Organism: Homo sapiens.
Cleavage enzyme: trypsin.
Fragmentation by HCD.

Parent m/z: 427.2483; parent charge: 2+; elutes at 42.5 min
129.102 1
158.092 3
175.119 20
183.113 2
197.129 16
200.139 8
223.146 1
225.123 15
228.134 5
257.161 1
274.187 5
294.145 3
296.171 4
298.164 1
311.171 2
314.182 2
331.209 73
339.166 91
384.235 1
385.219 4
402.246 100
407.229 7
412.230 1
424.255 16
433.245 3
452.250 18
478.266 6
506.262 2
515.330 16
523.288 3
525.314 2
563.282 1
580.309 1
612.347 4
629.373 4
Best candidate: [Gln->pyro-Glu]-QLNLAGVR
Probability: 99%
PTMs: cyclisation to pyroglutamate on the N-terminus | Elemental formula: C37H64N12O11 | Calculated mass: 852.4818 Da | Explained intensity: 93% | Backbone bonds with an ion: 6 of 7 | Protein's organism: Homo sapiens | Observed mass: 852.482 Da | Residues whose order the peaks leave open: Q1-L2
Assigned peaks:
158.092 → y1-17
175.119 → y1
197.129 → a2
200.139 → internal LN-28
225.123 → b2
228.134 → internal LN
257.161 → y2-17
274.187 → y2
311.171 → a3
314.182 → y3-17
331.209 → y3
339.166 → b3
384.235 → y4-18
385.219 → y4-17
402.246 → y4
424.255 → a4
452.250 → b4
506.262 → b5-17
515.330 → y5
523.288 → b5
563.282 → b6-17
580.309 → b6
612.347 → y6-17
629.373 → y6